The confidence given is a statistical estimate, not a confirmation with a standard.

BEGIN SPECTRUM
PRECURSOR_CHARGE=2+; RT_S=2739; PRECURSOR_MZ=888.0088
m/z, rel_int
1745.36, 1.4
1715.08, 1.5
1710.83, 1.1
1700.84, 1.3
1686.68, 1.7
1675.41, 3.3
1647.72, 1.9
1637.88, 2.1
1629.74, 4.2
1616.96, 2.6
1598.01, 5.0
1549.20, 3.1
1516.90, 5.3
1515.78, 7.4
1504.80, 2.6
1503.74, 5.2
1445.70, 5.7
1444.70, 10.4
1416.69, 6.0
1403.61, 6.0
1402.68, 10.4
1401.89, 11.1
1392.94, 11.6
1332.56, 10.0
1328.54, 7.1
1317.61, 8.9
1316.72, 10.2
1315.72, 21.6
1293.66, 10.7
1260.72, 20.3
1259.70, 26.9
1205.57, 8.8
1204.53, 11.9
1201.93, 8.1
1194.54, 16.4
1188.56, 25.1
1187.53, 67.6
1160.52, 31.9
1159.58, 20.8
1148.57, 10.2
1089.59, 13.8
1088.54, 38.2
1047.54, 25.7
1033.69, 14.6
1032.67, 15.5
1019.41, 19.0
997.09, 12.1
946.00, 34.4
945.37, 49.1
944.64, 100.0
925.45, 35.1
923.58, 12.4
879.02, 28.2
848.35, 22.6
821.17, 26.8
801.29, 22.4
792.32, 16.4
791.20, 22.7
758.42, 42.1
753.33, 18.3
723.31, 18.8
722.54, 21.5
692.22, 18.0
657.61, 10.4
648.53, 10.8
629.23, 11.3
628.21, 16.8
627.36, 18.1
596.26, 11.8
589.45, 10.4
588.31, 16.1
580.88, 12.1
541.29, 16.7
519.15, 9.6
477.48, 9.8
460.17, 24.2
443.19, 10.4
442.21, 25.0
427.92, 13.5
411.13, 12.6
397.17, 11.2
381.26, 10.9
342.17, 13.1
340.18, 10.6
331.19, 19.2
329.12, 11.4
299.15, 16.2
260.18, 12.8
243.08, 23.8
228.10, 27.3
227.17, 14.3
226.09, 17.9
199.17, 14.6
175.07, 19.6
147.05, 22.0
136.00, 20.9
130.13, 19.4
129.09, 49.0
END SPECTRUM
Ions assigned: 147.05 (y1), 260.18 (y2), 331.19 (y3), 460.17 (y4), 588.31 (y5), 1148.57 (y10), 227.17 (b2), 627.36 (b5), 925.45 (b8), 1088.54 (b9), 1187.53 (b10), 1315.72 (b11), 1444.70 (b12), 1515.78 (b13), 758.42 (b13 2+), 129.09 (y1-H2O), 243.08 (y2-NH3), 442.21 (y4-H2O), 199.17 (a2), 1159.58 (a10), 1416.69 (a12), 879.02 (parent-H2O 2+), 136.00 (imm. Y), 1089.59 (b9 iso1), 1188.56 (b10 iso1), 1316.72 (b11 iso1), 1445.70 (b12 iso1), 1516.90 (b13 iso1)
Best hit: ILREDVQAYVKEAIK
Certainty: 99%
Runners-up: -
Modified residues: none | Formula: C80H135N21O24 | Calculated monoisotopic mass: 1773.9989 Da | Mass error: +2.3 ppm | Bond coverage: 9 of 14 | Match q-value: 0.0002 | Neutral mass: 1774.003 Da | Residues the ladder does not order: R3-D5, V6-A8

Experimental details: Digestion enzyme: trypsin. Mass spectrometer: Orbitrap Fusion. Fragmentation method: HCD. Fragments were measured at unit resolution, so match them within 0.5 m/z.